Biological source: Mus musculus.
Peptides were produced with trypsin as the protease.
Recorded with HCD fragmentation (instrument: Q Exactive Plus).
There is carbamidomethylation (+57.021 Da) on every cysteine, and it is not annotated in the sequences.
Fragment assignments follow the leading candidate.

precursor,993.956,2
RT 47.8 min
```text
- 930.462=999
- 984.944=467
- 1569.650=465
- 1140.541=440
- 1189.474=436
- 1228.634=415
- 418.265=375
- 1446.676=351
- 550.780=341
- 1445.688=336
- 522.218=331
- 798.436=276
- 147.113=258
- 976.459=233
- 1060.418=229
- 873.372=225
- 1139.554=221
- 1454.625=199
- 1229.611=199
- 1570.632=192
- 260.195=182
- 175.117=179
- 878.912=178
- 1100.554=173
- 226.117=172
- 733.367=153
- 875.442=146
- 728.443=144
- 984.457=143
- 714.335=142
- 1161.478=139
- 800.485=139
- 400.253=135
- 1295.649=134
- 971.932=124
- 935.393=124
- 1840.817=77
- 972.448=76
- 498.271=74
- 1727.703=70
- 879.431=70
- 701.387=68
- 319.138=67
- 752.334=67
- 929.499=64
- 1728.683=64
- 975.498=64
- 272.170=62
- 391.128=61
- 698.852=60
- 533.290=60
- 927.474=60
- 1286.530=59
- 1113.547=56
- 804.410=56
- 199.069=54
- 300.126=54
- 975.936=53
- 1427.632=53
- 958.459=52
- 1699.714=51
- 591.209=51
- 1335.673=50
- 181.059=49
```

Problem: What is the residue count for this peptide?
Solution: 18 residues.

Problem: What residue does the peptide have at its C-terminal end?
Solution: Lysine, symbol K.

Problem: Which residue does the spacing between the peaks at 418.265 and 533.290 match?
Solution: The gap amounts to 115.025; the matching residue is aspartate (D) at residue mass 115.027.

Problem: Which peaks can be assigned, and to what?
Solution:
147.113: y1
260.195: y2
418.265: y4
533.290: y5
701.387: y7
798.436: y8
927.474: y9
1295.649: y12
698.852: y13++
878.912: y16++
391.128: b3
591.209: b5
1060.418: b9
1189.474: b10
1286.530: b11
1454.625: b13
1569.650: b14
1727.703: b16
1840.817: b17
400.253: y4-H2O
522.218: b9-NH3++
1161.478: a10
1699.714: a16
984.944: precursor-H2O++

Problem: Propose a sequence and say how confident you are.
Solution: TECAETPRDEPPADGTLK
How sure: almost certain

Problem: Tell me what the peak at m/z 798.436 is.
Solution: That's y8 at m/z 798.436, in other words the last 8 residues (PPADGTLK), charge 1+.

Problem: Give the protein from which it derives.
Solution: Serine/threonine-protein phosphatase 5 (Ppp5c, Q60676), residues 9 to 26.

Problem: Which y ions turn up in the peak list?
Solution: y1, y2, y4, y5, y7, y8, y9, y12, y13 and y16.